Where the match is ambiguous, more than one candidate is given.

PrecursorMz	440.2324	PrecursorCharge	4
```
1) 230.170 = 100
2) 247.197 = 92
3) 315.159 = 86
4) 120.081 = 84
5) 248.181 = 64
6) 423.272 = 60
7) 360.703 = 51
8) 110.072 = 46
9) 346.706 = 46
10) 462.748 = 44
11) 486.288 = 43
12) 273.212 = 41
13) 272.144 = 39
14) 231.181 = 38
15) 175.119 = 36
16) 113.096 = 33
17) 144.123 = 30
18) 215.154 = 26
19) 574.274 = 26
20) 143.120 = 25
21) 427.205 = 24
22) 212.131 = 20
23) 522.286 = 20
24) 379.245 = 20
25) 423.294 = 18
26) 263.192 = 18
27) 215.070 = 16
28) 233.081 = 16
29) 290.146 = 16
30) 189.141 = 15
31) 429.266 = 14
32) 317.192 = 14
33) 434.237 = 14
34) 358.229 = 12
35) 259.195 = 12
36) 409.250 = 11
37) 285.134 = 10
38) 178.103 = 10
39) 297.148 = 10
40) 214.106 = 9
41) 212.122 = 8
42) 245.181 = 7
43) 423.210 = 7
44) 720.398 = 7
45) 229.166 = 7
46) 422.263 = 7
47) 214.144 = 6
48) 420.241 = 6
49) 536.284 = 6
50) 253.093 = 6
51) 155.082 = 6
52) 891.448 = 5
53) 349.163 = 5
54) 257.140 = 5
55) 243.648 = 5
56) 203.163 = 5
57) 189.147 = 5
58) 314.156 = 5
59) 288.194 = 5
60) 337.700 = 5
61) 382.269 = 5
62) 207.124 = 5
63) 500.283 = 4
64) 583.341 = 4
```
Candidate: (tmt)-QAGPHFGFIFHDR
Confidence: 99%
Chemical formula: C80[13C]4H117N22[15N]O19 | Calculated mass: 1756.9001 Da | Precursor error: +0.2 ppm | Explained intensity: 38% | Cleavages seen: 12 of 12 | Protein: VOC domain-containing protein (Synpcc7942_1401, Q31ND8) | Order taken from the database: none
Explained peaks: {"whole tag": 230.170, "imm F": 120.081, "b5++": 360.703, "imm H": 110.072, "b7++": 462.748, "b3": 486.288, "y1": 175.119, "y4": 574.274, "y3": 427.205, "y2": 290.146, "b2": 429.266, "b6++": 434.237, "b1": 358.229, "y3++": 214.106, "b5": 720.398, "b8++": 536.284, "y7": 891.448, "b4": 583.341}

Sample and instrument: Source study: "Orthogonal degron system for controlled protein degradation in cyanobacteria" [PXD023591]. Sample organism: Synechococcus elongatus PCC 7942 = FACHB-805. Acetone precipitation, TFE-assisted reduction/alkylation, trypsin/LysC digestion, C18 StageTip cleanup, TMT labelling and pooling; nanoLC C18 125-min gradient on Q Exactive HF-X, top-15 HCD DDA. The sample: strain: PCC 7942; method: TMT labelling, nanoLC-MS/MS Q Exactive HF-X, HCD DDA; mixed conditions: uninduced, 2 h induced, 4 h induced degron system (3 replicates each). Proteins were digested with trypsin.